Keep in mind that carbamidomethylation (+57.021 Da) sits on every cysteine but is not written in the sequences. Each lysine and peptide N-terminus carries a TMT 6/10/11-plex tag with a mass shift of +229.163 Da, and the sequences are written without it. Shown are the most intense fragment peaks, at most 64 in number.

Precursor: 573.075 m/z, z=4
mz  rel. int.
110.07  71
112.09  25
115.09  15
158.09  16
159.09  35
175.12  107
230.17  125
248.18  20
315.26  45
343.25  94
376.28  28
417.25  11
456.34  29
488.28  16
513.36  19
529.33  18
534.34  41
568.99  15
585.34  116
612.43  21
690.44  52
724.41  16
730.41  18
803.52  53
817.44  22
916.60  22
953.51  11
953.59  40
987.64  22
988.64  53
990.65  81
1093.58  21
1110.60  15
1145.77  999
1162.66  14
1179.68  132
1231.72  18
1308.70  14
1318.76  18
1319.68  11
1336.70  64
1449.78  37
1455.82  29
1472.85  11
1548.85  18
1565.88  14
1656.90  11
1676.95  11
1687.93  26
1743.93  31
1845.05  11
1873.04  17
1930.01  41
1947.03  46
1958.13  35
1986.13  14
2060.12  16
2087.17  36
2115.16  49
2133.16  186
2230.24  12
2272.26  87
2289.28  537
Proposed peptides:
1. LWSNSHRPELVRPALER	99%
Chemical formula: C99[13C]4H166N31[15N]O27
Theoretical neutral mass: 2288.2705 Da
Share of listed intensity explained: 53%
Cleavages seen: 13 of 16
Organism: Homo sapiens
Measured neutral mass: 2288.271 Da
Residues whose order the peaks leave open: S3-N4, H6-R7, P8-E9
Peak labels:
immonium H: 110.07
immonium R-NH3: 112.09
y1-NH3+: 158.09
immonium W: 159.09
y1+: 175.12
intact tag: 230.17
a1+: 315.26
b1+: 343.25
y3+: 417.25
y4+: 488.28
b2+: 529.33
b12+++: 568.99
y5+: 585.34
y6-NH3+: 724.41
b4+: 730.41
b5+: 817.44
y8+: 953.59
b7-NH3+: 1093.58
b7+: 1110.60
y10-NH3+: 1162.66
y10+: 1179.68
a9+: 1308.70
y11-NH3+: 1318.76
b9-NH3+: 1319.68
b9+: 1336.70
b10+: 1449.78
y12-NH3+: 1455.82
y12+: 1472.85
b11+: 1548.85
y14-NH3+: 1656.90
b12-NH3+: 1687.93
y15-NH3+: 1743.93
a14+: 1845.05
b14+: 1873.04
y16-NH3+: 1930.01
y16+: 1947.03
a15+: 1958.13
b15+: 1986.13
a16+: 2087.17
b16+: 2115.16
prec+: 2289.28

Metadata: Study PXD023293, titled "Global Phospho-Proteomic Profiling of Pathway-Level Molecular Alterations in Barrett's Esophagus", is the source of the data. In terms of species, the sample is from Homo sapiens. The digesting enzyme was trypsin. The data come from Q Exactive HF-X. Fragments with a clear isotope pattern were recalculated as singly charged ions.